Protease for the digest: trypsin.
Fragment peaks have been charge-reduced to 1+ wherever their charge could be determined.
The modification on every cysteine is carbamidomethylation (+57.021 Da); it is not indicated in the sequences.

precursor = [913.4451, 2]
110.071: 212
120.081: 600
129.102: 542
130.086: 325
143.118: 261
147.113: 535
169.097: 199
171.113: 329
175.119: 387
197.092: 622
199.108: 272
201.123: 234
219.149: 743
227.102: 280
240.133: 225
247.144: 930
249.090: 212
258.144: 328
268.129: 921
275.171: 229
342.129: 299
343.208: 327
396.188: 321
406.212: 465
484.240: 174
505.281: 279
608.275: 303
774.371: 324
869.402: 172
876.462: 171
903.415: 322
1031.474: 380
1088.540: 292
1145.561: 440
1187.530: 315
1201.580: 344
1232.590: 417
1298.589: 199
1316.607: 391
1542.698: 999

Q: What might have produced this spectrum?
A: VFVTM[Oxidation]SGPDNSGLVMQK
Probability correct: 99%

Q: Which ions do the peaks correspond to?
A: 120.08: immonium F; 129.10: y(1)-H2O; 130.09: y(1)-NH3; 147.11: y(1); 219.15: a(2); 247.14: b(2); 258.14: y(2)-NH3; 275.17: y(2); 406.21: y(3); 505.28: y(4); 876.46: y(8); 1088.54: y(10); 1145.56: y(11); 1232.59: y(12)

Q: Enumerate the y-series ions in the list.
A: y1, y2, y3, y4, y8, y10, y11 and y12.

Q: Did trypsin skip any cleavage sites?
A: None present.

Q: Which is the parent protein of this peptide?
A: Translation initiation factor eIF2B subunit alpha (LOC118269579, A0A2H1VK25, Spodoptera frugiperda), residues 151 to 167.